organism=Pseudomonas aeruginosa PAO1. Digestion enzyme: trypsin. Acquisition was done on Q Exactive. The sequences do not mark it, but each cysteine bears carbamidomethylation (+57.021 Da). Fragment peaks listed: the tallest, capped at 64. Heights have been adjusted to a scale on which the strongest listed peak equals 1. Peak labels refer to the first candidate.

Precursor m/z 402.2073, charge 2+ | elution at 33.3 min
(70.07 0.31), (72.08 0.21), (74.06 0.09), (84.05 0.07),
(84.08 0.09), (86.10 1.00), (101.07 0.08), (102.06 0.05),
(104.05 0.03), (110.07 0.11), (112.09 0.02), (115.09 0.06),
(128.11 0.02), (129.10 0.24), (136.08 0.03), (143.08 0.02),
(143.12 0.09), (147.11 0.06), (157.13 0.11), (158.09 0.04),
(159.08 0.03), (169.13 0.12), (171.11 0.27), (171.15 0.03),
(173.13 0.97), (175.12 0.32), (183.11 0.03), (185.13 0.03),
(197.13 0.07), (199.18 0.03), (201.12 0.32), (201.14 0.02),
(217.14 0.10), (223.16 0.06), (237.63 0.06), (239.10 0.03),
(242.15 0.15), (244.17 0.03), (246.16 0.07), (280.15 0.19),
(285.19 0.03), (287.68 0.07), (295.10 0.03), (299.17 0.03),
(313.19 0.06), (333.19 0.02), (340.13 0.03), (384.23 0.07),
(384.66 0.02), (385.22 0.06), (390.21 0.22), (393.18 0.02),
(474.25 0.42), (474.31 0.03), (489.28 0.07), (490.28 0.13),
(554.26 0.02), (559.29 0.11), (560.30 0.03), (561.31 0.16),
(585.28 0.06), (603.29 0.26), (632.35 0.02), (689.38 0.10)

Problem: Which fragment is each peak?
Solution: 175.12 [y1 +R], 246.16 [y2 +A], 474.25 [y4 +PM], 237.63 [y4++], 603.29 [y5 +E], 201.12 [b2 +TV], 158.09 [y1-NH3], 585.28 [y5-H2O], 183.11 [b2-H2O], 74.06 [a1], 173.13 [a2], 70.07 [P immonium], 72.08 [V immonium], 84.05 [E-H2O immonium], 102.06 [E immonium], 104.05 [M immonium], 112.09 [R-NH3 immonium]

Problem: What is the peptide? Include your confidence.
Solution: {"TVEPMAR": 0.95}
Another precursor seems to contribute: LGAAVGASR/2 at m/z 401.23, with 171.11 [b2], 242.15 [b3], 313.19 [b4], 333.19 [y3], 390.21 [y4], 489.28 [y5]